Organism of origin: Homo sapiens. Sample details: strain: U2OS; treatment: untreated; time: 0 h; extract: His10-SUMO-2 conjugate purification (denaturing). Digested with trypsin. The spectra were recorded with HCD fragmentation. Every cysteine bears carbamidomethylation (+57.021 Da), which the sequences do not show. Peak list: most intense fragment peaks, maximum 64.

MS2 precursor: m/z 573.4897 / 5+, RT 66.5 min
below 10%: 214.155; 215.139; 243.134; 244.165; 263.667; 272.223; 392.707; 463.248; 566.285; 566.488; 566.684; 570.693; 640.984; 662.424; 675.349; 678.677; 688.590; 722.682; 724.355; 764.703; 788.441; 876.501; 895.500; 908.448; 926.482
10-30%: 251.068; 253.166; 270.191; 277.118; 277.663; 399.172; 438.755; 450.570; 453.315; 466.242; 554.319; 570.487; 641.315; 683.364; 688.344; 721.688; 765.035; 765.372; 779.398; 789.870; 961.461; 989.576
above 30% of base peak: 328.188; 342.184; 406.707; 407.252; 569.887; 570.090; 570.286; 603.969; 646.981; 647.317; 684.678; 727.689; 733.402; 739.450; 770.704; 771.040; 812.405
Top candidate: LRHFEELETIMDREREALEYQR (confidence 0.99)
Modifications: none | Molecular formula: C123H195N37O40S | Calculated mass: 2862.4083 Da | Explained intensity: 69% | Cleavages seen: 12 of 21 | Source protein: SWI/SNF complex subunit SMARCC2 (SMARCC2, Q8TAQ2) | Residues: 903-924 | Taxon: Homo sapiens | Precursor neutral mass: 2862.412 Da | Residues the ladder does not order: L1-R2, I10-D12, R13-R15, A17-E19, Y20-R22
Assignments: 407.252 = b(3), 647.317 = y(15)^3 M+1, 727.689 = y(17)^3, 570.286 = y(13)^3, 406.707 = b(6)^2, 342.184 = b(5)^2, 771.040 = y(18)^3 M+1, 684.678 = y(16)^3, 646.981 = y(15)^3, 812.405 = b(6), 570.090 = precursor-NH3^5, 603.969 = y(14)^3, 569.887 = precursor-H2O^5, 770.704 = y(18)^3, 270.191 = b(2), 450.570 = y(10)^3, 554.319 = b(4), 683.364 = b(5), 253.166 = b(2)-NH3, 466.242 = y(3), 961.461 = y(15)-NH3^2, 789.870 = y(12)-NH3^2, 779.398 = y(6), 277.663 = b(4)^2, 277.118 = internal FE, 215.139 = internal TI, 675.349 = y(10)^2, 463.248 = b(7)^2, 908.448 = y(7), 724.355 = y(11)-NH3^2, 243.134 = internal EL